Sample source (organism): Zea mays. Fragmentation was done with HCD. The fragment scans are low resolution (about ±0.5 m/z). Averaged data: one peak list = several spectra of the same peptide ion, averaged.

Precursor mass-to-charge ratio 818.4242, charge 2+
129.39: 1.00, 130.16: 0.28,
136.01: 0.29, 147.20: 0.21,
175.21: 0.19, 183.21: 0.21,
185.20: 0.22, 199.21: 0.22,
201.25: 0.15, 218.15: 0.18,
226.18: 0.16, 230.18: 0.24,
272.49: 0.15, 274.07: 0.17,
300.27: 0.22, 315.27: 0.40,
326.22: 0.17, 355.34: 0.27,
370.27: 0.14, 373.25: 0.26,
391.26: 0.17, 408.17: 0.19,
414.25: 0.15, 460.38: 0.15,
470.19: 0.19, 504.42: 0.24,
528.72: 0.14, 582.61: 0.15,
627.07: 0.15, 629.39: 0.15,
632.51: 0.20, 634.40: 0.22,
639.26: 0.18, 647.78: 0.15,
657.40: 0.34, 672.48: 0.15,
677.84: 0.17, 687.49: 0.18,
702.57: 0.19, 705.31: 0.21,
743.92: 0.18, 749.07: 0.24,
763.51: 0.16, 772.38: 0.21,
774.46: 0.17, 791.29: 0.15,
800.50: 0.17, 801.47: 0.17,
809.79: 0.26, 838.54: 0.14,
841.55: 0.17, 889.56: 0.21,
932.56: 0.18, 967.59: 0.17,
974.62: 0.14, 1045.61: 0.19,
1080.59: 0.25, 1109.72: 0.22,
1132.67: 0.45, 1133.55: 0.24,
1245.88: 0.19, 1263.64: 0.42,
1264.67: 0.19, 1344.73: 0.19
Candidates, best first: {"KYVISIDDNC[+57.0215]LPAK": "99%"}
Modifications: carbamidomethylation on C10 | Explained intensity: 37% | Order taken from the database: K1-Y2, N9-L11
Ions assigned: [(129.39, "y1-H2O"), (1132.67, "y10"), (315.27, "y3"), (136.01, "Y immonium"), (373.25, "b3-H2O"), (809.79, "precursor-H2O^2"), (1133.55, "y10 isotope"), (504.42, "b4"), (147.20, "y1"), (1344.73, "y12"), (1045.61, "y9"), (1245.88, "y11"), (702.57, "y6"), (932.56, "y8"), (687.49, "b6-NH3"), (218.15, "y2"), (800.50, "y7-NH3"), (391.26, "b3"), (201.25, "y2-NH3")]